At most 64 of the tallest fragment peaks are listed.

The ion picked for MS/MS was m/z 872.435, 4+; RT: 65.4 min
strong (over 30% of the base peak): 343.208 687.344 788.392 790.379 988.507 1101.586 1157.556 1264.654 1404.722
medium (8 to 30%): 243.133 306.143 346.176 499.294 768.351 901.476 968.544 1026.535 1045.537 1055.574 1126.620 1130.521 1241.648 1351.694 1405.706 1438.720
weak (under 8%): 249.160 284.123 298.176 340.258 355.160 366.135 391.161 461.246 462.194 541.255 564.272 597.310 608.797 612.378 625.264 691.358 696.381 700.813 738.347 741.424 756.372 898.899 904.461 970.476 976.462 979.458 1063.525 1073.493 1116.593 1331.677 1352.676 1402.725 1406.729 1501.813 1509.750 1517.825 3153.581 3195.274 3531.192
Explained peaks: YAA internal 306.143 | PEQ internal 355.160 | y3 461.246 | y5 687.344 | y6 788.392 | y7 901.476 | y8 988.507 | y9 1101.586 | y10 1264.654 | y11 1351.694 | y12 1438.720 | y13 1509.750
Candidates, best first:
  AKAGVETTTPSKQSNN(deam)KYAASSYLSLTPEQWK	30%
  AKAGVETTTPSKQSN(deam)NKYAASSYLSLTPEQWK	25%
  AKAGVETTTPSKQ(deam)SNNKYAASSYLSLTPEQWK	20%
  AKAGVETTTPSKQSNNKYAASSYLSLTPEQWK selected as M+1	15%
Precursor neutral mass: 3485.711 Da

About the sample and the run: Derived from Homo sapiens. Recorded for this sample: material: urine; method: MStern blot, Q Exactive, 75 min gradient, DDA. Fragmentation: HCD.